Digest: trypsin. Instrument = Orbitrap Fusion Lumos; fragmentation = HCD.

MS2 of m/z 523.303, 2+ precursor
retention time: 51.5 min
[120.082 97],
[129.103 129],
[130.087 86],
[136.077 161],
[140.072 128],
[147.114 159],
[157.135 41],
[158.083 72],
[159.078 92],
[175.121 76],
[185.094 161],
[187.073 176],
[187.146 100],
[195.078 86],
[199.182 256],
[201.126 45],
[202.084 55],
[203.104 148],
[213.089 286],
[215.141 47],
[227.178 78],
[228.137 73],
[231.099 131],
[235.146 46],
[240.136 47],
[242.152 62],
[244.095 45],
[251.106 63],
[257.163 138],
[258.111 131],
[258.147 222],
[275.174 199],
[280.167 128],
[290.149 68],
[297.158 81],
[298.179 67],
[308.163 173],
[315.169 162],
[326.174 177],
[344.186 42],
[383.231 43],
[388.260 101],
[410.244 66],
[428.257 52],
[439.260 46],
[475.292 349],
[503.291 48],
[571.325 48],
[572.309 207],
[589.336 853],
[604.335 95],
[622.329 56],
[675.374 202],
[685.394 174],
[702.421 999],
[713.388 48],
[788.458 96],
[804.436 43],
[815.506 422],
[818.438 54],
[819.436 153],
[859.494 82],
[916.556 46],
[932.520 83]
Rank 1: ETLLNSLQK
Confidence: confident, 99%
Mods: none; Molecular formula: C45H80N12O16; Explained intensity: 67%; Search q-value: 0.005; Neutral mass: 1044.591 Da; Specificity: one end was not made by the enzyme
Peak identities:
129.10,y(1)-H2O
130.09,y(1)-NH3
147.11,y(1)
187.15,internal-TL-CO
199.18,internal-LL-CO
201.13,internal-SL
202.08,internal-NS
203.10,a(2)
213.09,b(2)-H2O
215.14,internal-TL
227.18,internal-LL
228.14,internal-LN
231.10,b(2)
242.15,internal-LQ
257.16,y(2)-H2O
258.15,y(2)-NH3
275.17,y(2)
297.16,internal-LNS-H2O
315.17,internal-LNS
326.17,b(3)-H2O
344.19,b(3)
388.26,y(3)
428.26,internal-LLNS
439.26,b(4)-H2O
475.29,y(4)
571.33,y(5)-H2O
572.31,y(5)-NH3
589.34,y(5)
685.39,y(6)-NH3
702.42,y(6)
815.51,y(7)
916.56,y(8)